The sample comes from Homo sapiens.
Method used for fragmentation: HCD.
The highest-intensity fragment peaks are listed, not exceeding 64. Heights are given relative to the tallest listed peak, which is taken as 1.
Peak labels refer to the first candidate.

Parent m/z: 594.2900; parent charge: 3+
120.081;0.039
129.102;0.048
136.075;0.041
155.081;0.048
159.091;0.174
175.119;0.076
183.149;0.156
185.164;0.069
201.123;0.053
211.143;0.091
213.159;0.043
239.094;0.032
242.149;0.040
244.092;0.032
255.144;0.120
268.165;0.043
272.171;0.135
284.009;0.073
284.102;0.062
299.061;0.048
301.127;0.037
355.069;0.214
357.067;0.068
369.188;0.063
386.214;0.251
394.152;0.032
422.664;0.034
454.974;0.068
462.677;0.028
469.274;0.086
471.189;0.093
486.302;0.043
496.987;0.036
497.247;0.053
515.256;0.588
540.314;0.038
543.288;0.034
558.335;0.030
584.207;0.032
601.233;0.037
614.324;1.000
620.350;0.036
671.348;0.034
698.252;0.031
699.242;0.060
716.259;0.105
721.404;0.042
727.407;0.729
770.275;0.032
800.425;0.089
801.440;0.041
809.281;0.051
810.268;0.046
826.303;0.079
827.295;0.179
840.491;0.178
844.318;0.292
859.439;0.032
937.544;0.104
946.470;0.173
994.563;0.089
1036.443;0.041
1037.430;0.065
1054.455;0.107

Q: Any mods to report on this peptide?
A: Modifications to report: none.

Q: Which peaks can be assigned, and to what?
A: y1 +R (175.119), y2 +P (272.171), y3 +N (386.214), y4 +E (515.256), y5 +V (614.324), y6 +L (727.407), y7 +L (840.491), y8 +P (937.544), y8^2 (469.274), y9 +G (994.563), b2 +WN (301.127), b5 +GDQ (601.233), b6 +D (716.259), b8 +AG (844.318), b10 +PL (1054.455), y2-NH3 (255.144), y3-NH3 (369.188), y4-H2O (497.247), b2-NH3 (284.102), b5-NH3 (584.207), b6-H2O (698.252), b7-NH3 (770.275), b8-H2O (826.303), b8-NH3 (827.295), b10-H2O (1036.443), b10-NH3 (1037.430), int(GP) (155.081), int(PL-CO) (183.149), int(LV-CO) (185.164), int(PL) (211.143), int(LV) (213.159), int(DQ) (244.092), int(GPL) (268.165), imm W (159.091)

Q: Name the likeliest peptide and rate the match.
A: WNGDQDAGPLLVENPR [0.99]

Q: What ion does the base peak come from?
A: For m/z 614.324, the assignment is y5: the last 5 residues (VENPR), charge 1+.